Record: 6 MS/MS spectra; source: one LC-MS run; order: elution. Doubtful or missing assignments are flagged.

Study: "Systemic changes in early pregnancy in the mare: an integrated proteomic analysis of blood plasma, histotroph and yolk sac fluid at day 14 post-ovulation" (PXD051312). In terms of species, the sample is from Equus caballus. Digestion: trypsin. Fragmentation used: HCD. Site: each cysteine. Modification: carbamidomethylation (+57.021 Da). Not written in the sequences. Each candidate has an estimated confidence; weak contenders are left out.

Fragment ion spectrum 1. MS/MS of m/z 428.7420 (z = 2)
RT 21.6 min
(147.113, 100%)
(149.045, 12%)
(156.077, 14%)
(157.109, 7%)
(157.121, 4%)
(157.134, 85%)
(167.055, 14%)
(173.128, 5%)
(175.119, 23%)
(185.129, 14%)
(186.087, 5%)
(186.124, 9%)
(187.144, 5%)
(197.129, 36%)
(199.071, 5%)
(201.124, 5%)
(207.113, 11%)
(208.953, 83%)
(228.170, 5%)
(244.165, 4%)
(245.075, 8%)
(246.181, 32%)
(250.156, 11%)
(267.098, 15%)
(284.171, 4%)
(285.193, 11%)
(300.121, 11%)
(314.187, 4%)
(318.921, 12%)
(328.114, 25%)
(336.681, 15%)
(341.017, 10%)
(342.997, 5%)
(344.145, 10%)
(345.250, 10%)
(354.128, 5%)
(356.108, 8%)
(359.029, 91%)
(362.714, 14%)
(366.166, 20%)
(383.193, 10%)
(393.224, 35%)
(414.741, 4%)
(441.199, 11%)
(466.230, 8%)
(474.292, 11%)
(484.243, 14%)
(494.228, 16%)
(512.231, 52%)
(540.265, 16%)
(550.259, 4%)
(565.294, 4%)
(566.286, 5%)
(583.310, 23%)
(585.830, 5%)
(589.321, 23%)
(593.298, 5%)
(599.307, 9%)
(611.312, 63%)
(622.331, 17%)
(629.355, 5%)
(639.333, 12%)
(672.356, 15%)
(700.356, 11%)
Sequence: [-17.0265]-QSLEVVAK, 40% or anything else, 60%
Identified fragments:
(147.113, 100%) y1
(149.045, 12%) none
(156.077, 14%) none
(157.109, 7%) none
(157.121, 4%) none
(157.134, 85%) none
(167.055, 14%) none
(173.128, 5%) none
(175.119, 23%) none
(185.129, 14%) none
(186.087, 5%) none
(186.124, 9%) none
(187.144, 5%) none
(197.129, 36%) none
(199.071, 5%) b2
(201.124, 5%) y2-17
(207.113, 11%) none
(208.953, 83%) none
(228.170, 5%) none
(244.165, 4%) none
(245.075, 8%) none
(246.181, 32%) none
(250.156, 11%) none
(267.098, 15%) none
(284.171, 4%) none
(285.193, 11%) none
(300.121, 11%) none
(314.187, 4%) none
(318.921, 12%) none
(328.114, 25%) none
(336.681, 15%) none
(341.017, 10%) none
(342.997, 5%) none
(344.145, 10%) none
(345.250, 10%) none
(354.128, 5%) none
(356.108, 8%) none
(359.029, 91%) none
(362.714, 14%) none
(366.166, 20%) none
(383.193, 10%) none
(393.224, 35%) none
(414.741, 4%) none
(441.199, 11%) b4
(466.230, 8%) none
(474.292, 11%) none
(484.243, 14%) none
(494.228, 16%) none
(512.231, 52%) none
(540.265, 16%) b5
(550.259, 4%) none
(565.294, 4%) none
(566.286, 5%) none
(583.310, 23%) none
(585.830, 5%) none
(589.321, 23%) none
(593.298, 5%) none
(599.307, 9%) none
(611.312, 63%) none
(622.331, 17%) none
(629.355, 5%) none
(639.333, 12%) b6
(672.356, 15%) none
(700.356, 11%) none

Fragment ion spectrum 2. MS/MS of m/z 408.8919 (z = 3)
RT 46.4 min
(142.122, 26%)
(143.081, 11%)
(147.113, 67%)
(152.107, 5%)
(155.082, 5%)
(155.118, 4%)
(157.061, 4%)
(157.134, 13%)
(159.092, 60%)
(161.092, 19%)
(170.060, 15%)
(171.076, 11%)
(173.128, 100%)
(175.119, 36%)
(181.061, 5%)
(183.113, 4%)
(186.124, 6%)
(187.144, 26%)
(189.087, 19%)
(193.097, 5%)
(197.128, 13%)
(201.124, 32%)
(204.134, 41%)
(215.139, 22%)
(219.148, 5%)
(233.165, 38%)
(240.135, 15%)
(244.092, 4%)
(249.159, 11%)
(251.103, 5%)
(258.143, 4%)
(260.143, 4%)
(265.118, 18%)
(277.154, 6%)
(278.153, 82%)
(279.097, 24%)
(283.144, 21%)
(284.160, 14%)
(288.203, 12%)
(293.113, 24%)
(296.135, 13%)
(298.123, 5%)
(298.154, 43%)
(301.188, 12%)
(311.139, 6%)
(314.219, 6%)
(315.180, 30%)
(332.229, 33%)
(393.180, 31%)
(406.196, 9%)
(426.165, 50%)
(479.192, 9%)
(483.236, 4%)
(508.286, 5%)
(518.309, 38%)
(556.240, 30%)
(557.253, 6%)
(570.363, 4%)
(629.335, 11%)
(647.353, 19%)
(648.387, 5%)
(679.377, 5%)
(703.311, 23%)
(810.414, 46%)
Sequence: ITSIYEWKGK, 99%
Identified fragments:
(142.122, 26%) none
(143.081, 11%) none
(147.113, 67%) y1
(152.107, 5%) none
(155.082, 5%) none
(155.118, 4%) none
(157.061, 4%) none
(157.134, 13%) none
(159.092, 60%) imm W
(161.092, 19%) none
(170.060, 15%) none
(171.076, 11%) none
(173.128, 100%) none
(175.119, 36%) none
(181.061, 5%) none
(183.113, 4%) none
(186.124, 6%) y2-18
(187.144, 26%) a2
(189.087, 19%) none
(193.097, 5%) none
(197.128, 13%) b2-18
(201.124, 32%) none
(204.134, 41%) y2
(215.139, 22%) b2
(219.148, 5%) none
(233.165, 38%) none
(240.135, 15%) none
(244.092, 4%) none
(249.159, 11%) none
(251.103, 5%) none
(258.143, 4%) none
(260.143, 4%) none
(265.118, 18%) none
(277.154, 6%) none
(278.153, 82%) none
(279.097, 24%) none
(283.144, 21%) none
(284.160, 14%) b3-18
(288.203, 12%) none
(293.113, 24%) none
(296.135, 13%) none
(298.123, 5%) none
(298.154, 43%) none
(301.188, 12%) none
(311.139, 6%) none
(314.219, 6%) y3-18
(315.180, 30%) none
(332.229, 33%) y3
(393.180, 31%) none
(406.196, 9%) IYE internal
(426.165, 50%) none
(479.192, 9%) YEW internal
(483.236, 4%) none
(508.286, 5%) none
(518.309, 38%) y4
(556.240, 30%) none
(557.253, 6%) none
(570.363, 4%) none
(629.335, 11%) y5-18
(647.353, 19%) y5
(648.387, 5%) none
(679.377, 5%) none
(703.311, 23%) none
(810.414, 46%) y6

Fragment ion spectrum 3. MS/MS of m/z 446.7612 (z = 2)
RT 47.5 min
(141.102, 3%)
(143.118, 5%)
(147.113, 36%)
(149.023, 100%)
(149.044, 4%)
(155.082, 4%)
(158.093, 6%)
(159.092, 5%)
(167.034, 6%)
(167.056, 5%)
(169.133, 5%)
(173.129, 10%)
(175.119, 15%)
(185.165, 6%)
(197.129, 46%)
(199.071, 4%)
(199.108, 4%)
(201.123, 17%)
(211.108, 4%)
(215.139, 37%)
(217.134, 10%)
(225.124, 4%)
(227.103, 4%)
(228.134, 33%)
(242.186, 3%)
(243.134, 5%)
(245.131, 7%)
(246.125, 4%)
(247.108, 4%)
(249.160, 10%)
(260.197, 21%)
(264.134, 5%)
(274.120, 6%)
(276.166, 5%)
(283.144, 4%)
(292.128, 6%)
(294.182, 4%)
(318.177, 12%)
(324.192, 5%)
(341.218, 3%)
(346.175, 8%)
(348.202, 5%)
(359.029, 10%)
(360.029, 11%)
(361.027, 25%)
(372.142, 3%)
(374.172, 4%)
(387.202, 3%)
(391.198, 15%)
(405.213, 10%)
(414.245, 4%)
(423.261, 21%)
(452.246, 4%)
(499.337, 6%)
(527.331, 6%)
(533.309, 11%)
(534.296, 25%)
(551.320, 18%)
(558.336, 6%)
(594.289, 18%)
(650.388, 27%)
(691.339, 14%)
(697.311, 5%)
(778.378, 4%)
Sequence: EIVQYLK, 90%
Identified fragments:
(141.102, 3%) none
(143.118, 5%) none
(147.113, 36%) y1
(149.023, 100%) none
(149.044, 4%) none
(155.082, 4%) none
(158.093, 6%) none
(159.092, 5%) none
(167.034, 6%) none
(167.056, 5%) none
(169.133, 5%) none
(173.129, 10%) none
(175.119, 15%) none
(185.165, 6%) none
(197.129, 46%) none
(199.071, 4%) none
(199.108, 4%) none
(201.123, 17%) none
(211.108, 4%) none
(215.139, 37%) a2
(217.134, 10%) none
(225.124, 4%) b2-18
(227.103, 4%) none
(228.134, 33%) none
(242.186, 3%) y2-18
(243.134, 5%) b2
(245.131, 7%) none
(246.125, 4%) none
(247.108, 4%) none
(249.160, 10%) none
(260.197, 21%) y2
(264.134, 5%) none
(274.120, 6%) none
(276.166, 5%) y4(2+)
(283.144, 4%) none
(292.128, 6%) none
(294.182, 4%) none
(318.177, 12%) none
(324.192, 5%) b3-18
(341.218, 3%) IVQ internal
(346.175, 8%) none
(348.202, 5%) none
(359.029, 10%) none
(360.029, 11%) none
(361.027, 25%) none
(372.142, 3%) none
(374.172, 4%) none
(387.202, 3%) none
(391.198, 15%) VQY internal
(405.213, 10%) QYL internal
(414.245, 4%) none
(423.261, 21%) y3
(452.246, 4%) b4-18
(499.337, 6%) none
(527.331, 6%) none
(533.309, 11%) y4-18
(534.296, 25%) y4-17
(551.320, 18%) y4
(558.336, 6%) none
(594.289, 18%) none
(650.388, 27%) y5
(691.339, 14%) none
(697.311, 5%) none
(778.378, 4%) none

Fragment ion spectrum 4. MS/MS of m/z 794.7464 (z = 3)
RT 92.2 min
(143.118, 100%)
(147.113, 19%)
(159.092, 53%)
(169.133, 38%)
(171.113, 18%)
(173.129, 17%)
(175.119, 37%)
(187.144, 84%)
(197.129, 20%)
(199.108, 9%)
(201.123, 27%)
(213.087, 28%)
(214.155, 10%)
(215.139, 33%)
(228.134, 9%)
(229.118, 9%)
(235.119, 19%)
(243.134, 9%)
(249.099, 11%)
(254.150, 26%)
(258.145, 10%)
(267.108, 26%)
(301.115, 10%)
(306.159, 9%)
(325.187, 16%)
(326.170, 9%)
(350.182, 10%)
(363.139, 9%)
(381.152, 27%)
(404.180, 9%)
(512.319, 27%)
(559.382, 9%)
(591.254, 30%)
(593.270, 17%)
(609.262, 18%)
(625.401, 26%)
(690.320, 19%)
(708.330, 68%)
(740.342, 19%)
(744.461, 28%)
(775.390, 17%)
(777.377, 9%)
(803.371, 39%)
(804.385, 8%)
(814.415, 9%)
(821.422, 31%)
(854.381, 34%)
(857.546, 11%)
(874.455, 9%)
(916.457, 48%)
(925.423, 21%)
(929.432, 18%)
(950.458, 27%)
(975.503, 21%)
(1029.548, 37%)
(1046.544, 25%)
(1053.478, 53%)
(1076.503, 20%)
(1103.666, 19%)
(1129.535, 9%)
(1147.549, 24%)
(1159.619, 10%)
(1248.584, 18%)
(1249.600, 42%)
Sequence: not identified

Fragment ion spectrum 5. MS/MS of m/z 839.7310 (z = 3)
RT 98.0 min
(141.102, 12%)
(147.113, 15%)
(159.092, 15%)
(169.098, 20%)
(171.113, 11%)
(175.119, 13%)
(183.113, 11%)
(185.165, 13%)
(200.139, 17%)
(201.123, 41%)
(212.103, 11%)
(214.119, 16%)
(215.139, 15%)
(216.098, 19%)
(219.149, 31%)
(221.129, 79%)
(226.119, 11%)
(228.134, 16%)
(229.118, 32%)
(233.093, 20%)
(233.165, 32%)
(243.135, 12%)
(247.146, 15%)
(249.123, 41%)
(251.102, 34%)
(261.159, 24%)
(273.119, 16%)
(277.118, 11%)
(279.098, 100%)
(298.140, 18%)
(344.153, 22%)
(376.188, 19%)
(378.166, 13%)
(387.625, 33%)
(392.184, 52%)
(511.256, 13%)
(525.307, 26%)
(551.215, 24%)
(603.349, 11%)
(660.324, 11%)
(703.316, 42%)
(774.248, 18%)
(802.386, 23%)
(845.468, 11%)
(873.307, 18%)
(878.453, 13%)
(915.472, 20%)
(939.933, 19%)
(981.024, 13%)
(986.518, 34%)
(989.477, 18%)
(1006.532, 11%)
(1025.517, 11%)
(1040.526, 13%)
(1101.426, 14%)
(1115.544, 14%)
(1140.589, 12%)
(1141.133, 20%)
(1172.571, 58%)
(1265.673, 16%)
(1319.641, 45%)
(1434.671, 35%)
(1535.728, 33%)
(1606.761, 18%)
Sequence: no peptide assigned

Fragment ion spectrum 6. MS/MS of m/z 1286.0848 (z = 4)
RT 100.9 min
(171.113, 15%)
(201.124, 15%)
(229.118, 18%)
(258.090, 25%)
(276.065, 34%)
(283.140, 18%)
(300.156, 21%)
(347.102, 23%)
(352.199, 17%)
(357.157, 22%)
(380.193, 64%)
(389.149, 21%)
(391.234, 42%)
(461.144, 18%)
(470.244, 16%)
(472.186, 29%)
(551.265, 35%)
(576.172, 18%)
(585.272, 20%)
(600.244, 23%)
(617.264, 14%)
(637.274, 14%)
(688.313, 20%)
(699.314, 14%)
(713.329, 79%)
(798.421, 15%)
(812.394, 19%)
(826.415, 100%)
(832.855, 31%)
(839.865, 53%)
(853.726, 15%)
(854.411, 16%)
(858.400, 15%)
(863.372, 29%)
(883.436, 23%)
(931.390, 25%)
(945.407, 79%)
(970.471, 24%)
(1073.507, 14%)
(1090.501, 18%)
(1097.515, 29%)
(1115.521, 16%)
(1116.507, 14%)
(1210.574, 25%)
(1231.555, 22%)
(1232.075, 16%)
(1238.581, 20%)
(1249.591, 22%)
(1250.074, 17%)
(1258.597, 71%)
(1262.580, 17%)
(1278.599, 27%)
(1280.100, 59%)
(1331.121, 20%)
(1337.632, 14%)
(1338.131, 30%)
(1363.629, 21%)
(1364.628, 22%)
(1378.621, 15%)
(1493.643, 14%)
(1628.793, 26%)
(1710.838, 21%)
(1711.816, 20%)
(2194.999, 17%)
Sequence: unassigned